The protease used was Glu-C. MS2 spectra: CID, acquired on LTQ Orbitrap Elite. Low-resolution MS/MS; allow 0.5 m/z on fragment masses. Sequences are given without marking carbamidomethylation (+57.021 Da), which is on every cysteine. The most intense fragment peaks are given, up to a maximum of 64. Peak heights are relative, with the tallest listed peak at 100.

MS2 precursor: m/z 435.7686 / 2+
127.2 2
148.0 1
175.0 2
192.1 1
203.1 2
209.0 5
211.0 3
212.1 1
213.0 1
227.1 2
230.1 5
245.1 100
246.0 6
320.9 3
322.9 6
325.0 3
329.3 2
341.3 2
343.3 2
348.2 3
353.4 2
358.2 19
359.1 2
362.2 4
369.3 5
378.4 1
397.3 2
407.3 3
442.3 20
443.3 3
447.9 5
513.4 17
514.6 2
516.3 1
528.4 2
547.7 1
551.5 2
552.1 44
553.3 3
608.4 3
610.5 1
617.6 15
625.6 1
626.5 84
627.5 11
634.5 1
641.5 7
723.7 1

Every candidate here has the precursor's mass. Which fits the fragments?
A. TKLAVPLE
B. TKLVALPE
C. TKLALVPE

Answer: B
Totals of matched b and y ions: 10 for A, 12 for B and 9 for C.

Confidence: 0.99
Explained peaks:
245.1: y2
358.2: y3
641.5: y6
230.1: b2
343.3: b3
442.3: b4
513.4: b5
626.5: b6
227.1: y2-H2O
608.4: b6-H2O
359.1: y3 13C
443.3: b4 13C
627.5: b6 13C